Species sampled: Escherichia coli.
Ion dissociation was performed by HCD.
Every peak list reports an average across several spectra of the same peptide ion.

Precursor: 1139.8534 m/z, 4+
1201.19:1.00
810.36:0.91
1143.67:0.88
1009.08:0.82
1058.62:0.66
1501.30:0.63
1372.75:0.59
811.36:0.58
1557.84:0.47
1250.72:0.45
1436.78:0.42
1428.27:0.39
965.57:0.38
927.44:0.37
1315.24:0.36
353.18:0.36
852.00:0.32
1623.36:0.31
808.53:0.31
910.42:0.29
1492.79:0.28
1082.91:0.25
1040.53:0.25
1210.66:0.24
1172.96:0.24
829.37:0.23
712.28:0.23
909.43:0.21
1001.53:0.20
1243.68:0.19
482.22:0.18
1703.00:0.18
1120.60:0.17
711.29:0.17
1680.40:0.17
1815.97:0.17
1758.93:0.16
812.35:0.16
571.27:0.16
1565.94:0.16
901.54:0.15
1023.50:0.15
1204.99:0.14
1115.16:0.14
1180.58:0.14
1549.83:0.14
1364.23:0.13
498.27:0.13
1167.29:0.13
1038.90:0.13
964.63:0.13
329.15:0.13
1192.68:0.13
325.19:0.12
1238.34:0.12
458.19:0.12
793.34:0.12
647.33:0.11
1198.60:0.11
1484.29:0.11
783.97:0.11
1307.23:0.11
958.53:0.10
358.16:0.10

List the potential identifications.
EQLEDNVVLGTLMLEQDEVDGLVSGAVHTTANTIRPPLQLIK
Est. probability: 0.99
Other candidates: none in contention

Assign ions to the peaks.
internal DNV 329.15
b3-H2O 353.18
internal LED 358.16
internal EDNV 458.19
b4-H2O 482.22
b6-H2O 711.29
b6-NH3 712.28
y7 808.53
b7-H2O 810.36
b7-H2O 13C 811.36
b7-H2O 13C2 812.35
y15++ 852.00
y16++ 901.54
b8-H2O 909.43
b8-NH3 910.42
b8 927.44
y8 964.63
y18++ 965.57
y19++ 1009.08
b9-NH3 1023.50
y29+++ 1038.90
b9 1040.53
y20++ 1058.62
y21++ 1115.16
y22++ 1143.67
y33+++ 1172.96
b11-H2O 1180.58
y23-NH3++ 1192.68
b11 1198.60
y23++ 1201.19
y34+++ 1210.66
y35+++ 1243.68
y24++ 1250.72
y25++ 1315.24
y26-NH3++ 1364.23
y26++ 1372.75
y27-NH3++ 1428.27
y27++ 1436.78
y28-NH3++ 1492.79
y28++ 1501.30
y29++ 1557.84
y14 1565.94
y30++ 1623.36
y15 1703.00
y33++ 1758.93

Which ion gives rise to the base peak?
The peak at m/z 1201.19 comes from y23++, that is, the last 23 residues (DGLVSGAVHTTANTIRPPLQLIK), charge 2+.

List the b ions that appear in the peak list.
b8, b9 and b11.

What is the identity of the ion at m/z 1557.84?
m/z 1557.84 is y29++: the last 29 residues (LEQDEVDGLVSGAVHTTANTIRPPLQLIK), charge 2+.

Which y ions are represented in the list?
y7, y8, y14, y15, y16, y18, y19, y20, y21, y22, y23, y24, y25, y26, y27, y28, y29, y30, y33, y34 and y35.